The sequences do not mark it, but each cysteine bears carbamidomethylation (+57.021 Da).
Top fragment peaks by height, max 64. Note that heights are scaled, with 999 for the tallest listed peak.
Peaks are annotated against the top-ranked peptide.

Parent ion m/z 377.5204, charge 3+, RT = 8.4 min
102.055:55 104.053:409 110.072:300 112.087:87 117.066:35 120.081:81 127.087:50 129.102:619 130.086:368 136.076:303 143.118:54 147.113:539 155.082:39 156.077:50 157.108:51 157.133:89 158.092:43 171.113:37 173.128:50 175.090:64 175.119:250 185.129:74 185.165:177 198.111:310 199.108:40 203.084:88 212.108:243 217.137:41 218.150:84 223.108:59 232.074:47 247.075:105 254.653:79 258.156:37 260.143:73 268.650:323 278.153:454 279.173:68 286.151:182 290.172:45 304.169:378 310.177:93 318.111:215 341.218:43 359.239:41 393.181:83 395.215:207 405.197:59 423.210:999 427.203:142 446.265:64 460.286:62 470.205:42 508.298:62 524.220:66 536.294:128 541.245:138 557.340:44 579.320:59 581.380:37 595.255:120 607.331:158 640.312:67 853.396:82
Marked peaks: 423.210 b3; 129.102 y1-H2O; 147.113 y1; 278.153 y2; 104.053 immonium M; 304.169 b5++; 130.086 y1-NH3; 268.650 b4++; 110.072 immonium H; 212.108 b3++; 318.111 internal-AMD; 395.215 a3; 286.151 b2; 607.331 b5; 427.203 b7++; 536.294 b4; 595.255 y5; 247.075 internal-MD; 157.133 internal-LA-CO; 203.084 internal-AM; 112.087 immonium R-NH3; 393.181 y3; 853.396 b7; 185.129 internal-LA; 260.143 y2-H2O; 524.220 y4; 175.090 internal-AM-CO; 508.298 a4; 405.197 b3-H2O; 102.055 immonium E; 258.156 a2
Candidates:
  REHLAMDMK [99%]
Modified residues: none | Elemental formula: C46H79N15O14S2 | Error: +1.9 ppm | Bond coverage: 7 of 8 | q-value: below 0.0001 | Residues whose order the peaks leave open: R1-E2

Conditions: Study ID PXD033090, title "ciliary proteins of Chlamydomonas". Sample source (organism): Chlamydomonas reinhardtii. The peptides result from digestion with trypsin. Instrument: Q Exactive HF (fragmentation by HCD).